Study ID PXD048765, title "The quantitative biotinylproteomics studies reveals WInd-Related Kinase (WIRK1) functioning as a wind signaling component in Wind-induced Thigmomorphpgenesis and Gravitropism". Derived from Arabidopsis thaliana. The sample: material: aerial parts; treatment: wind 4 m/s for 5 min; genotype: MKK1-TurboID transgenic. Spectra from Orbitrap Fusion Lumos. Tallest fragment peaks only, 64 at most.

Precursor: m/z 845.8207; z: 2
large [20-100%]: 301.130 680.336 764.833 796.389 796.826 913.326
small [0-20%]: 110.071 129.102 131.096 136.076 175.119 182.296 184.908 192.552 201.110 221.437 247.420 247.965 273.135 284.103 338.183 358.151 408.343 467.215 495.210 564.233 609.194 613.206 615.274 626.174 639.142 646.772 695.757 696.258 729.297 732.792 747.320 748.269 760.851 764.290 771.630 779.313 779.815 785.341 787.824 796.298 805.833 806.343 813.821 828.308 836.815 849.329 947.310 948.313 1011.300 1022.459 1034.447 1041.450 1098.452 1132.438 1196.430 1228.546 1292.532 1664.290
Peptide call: YHGHSM[Oxidation]S[Phospho]DPGSTYR (55%) or YHGHS[Phospho]M[Oxidation]SDPGSTYR (40%)
Precursor neutral mass: 1689.627 Da
Fragment annotation, assuming the first: 680.34 [y6], 796.83 [p-98^2], 301.13 [b2], 913.33 [b8-98], 813.82 [p-64^2], 646.77 [y12-98^2], 1011.30 [b8], 836.82 [p-18^2], 1292.53 [y12-98], 696.26 [y12^2 13C], 358.15 [b3], 175.12 [y1], 764.29 [y13^2], 695.76 [y12^2], 1098.45 [y10-98], 1196.43 [y10], 948.31 [b8-64 13C], 467.22 [a4], 947.31 [b8-64], 495.21 [b4], 1132.44 [y10-64], 564.23 [b5-18], 273.14 [a2], 110.07 [imm. H], 338.18 [y2], 136.08 [imm. Y]